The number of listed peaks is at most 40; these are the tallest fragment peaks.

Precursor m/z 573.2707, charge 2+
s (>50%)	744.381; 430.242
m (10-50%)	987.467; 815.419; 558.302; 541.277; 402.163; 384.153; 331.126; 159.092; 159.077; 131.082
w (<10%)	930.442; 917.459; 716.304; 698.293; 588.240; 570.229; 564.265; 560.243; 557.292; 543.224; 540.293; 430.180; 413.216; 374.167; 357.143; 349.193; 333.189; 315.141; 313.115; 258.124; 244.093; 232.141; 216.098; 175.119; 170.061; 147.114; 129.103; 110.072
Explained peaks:
131.082 → a2
159.077 → b2
159.092 → immonium W
175.119 → y1
216.098 → b3
232.141 → y2
244.093 → internal-AGD
258.124 → internal-AW
313.115 → b4-H2O
331.126 → b4
333.189 → y3
374.167 → a5
384.153 → b5-H2O
402.163 → b5
413.216 → y4-NH3
430.242 → y4
540.293 → y5-H2O
541.277 → y5-NH3
558.302 → y5
564.265 → parent-H2O^2
570.229 → b6-H2O
588.240 → b6
698.293 → b7-H2O
716.304 → b7
744.381 → y6
815.419 → y7
930.442 → y8
987.467 → y9
Suggested sequence: SAGDAWQPTGR
Estimated probability: 99%
Mods: none | Precursor mass error: +0.6 ppm | Share of listed intensity explained: 92% | Precursor neutral mass: 1144.527 Da | Order taken from the database: S1-A2

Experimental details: Species of origin: Homo sapiens. Spectra were acquired by HCD fragmentation.